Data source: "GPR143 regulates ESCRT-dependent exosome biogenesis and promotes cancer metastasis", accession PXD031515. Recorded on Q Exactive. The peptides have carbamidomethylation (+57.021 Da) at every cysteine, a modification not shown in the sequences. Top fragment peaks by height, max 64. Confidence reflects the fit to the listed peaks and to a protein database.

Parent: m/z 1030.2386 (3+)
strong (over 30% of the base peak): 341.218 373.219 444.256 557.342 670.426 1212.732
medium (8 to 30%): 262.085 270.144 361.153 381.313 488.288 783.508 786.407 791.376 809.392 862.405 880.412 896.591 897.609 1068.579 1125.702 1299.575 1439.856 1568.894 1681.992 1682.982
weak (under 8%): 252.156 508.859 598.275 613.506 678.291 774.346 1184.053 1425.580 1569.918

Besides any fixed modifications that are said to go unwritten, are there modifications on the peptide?
No reportable modification.

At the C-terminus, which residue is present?
That is arginine (R).

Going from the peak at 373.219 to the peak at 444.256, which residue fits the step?
Here the gap is 71.037, a match for alanine (A) with its residue mass of 71.037.

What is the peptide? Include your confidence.
TCVFSTIALDSLVLENLSTQILILAPTR
Confidence: 99%

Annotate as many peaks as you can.
444.256 is y4; 373.219 is y3; 557.342 is y5; 670.426 is y6; 1212.732 is y11; 783.508 is y7; 1125.702 is y10; 262.085 is b2; 361.153 is b3; 896.591 is y8; 1568.894 is y14; 1682.982 is y15+i; 1439.856 is y13; 270.144 is int. APT; 809.392 is b7; 1681.992 is y15; 862.405 is b8-H2O; 897.609 is y8+i; 880.412 is b8; 791.376 is b7-H2O; 1569.918 is y14+i; 678.291 is b6-H2O

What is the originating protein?
Probable ATP-dependent RNA helicase DDX20 (DDX20, Q9UHI6), residues 113 to 140.

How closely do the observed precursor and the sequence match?
The mass error is +1.6 ppm, as the calculated m/z is 1030.2369.